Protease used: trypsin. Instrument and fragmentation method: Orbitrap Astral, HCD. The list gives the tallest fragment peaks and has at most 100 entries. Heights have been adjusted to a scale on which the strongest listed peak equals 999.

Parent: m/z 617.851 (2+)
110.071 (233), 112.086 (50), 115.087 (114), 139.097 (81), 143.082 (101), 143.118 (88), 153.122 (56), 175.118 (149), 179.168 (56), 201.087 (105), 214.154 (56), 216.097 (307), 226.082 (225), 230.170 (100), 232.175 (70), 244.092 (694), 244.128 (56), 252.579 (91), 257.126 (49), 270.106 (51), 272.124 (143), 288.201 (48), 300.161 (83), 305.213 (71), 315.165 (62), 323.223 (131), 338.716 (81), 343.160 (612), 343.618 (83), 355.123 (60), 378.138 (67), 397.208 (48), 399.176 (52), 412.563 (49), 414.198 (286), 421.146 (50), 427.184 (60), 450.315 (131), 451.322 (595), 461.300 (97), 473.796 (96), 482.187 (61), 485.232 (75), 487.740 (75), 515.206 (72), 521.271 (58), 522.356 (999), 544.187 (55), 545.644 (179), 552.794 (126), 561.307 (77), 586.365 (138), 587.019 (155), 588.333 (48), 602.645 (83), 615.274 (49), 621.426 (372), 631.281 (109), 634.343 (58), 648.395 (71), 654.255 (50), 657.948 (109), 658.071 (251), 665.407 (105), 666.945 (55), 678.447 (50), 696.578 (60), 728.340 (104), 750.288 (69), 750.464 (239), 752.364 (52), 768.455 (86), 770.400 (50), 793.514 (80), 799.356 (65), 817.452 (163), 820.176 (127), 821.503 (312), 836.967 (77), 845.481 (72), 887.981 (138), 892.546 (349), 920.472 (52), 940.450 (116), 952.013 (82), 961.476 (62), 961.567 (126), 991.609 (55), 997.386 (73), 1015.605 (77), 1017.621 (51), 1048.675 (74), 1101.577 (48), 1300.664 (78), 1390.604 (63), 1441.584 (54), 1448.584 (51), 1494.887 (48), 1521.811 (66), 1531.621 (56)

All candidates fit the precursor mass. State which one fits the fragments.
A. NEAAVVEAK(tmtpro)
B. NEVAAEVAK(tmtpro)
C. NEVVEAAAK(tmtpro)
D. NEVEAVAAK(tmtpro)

Answer: B, NEVAAEVAK(tmtpro). Series b and y, matched ions: 6 for A, 11 for B, 6 for C and 6 for D.

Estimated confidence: 99%
Ion assignments:
451.322 → y1
522.356 → y2
621.426 → y3
750.464 → y4
821.503 → y5
892.546 → y6
991.609 → y7
244.092 → b2
343.160 → b3
414.198 → b4
485.232 → b5
226.082 → b2-H2O
216.097 → a2
315.165 → a3
115.087 → internal AA-CO
143.082 → internal AA
201.087 → internal AE
272.124 → internal AAE
305.213 → intact tag